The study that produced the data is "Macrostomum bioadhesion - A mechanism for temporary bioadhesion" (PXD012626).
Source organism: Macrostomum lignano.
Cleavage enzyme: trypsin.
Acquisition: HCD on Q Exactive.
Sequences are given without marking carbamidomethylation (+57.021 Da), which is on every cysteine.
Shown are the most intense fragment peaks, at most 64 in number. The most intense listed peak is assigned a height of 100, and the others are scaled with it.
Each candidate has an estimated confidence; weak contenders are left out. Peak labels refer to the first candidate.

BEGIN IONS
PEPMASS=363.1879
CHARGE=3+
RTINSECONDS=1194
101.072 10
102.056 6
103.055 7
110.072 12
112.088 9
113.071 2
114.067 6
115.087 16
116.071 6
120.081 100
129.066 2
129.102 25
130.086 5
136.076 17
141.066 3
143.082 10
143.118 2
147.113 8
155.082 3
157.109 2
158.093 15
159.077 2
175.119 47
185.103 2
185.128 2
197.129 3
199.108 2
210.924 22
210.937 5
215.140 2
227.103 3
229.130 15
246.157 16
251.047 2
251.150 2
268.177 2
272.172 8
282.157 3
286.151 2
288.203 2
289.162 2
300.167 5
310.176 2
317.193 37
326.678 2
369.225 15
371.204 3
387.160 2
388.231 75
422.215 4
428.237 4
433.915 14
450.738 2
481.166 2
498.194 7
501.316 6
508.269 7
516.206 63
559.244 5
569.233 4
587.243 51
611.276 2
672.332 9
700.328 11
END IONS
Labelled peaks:
y1	175.12
y2	246.16
y3	317.19
y4	388.23
y5	501.32
b2	286.15
b4	516.21
b5	587.24
b6	700.33
y1-H2O	157.11
y1-NH3	158.09
y2-NH3	229.13
y3-NH3	300.17
y4-NH3	371.20
b4-H2O	498.19
b5-H2O	569.23
a1	102.06
a5	559.24
a6	672.33
internal AA-CO	115.09
internal AA	143.08
internal AL	185.13
internal RDD	387.16
R-NH3 immonium	112.09
Peptide call: ERDDALAAAR
Match probability: 99%
Elemental formula: C43H74N16O17 | Mass error: +0.1 ppm | Explained intensity: 56% | Precursor neutral mass: 1086.542 Da | Order not fixed by the main ion series: E1-R2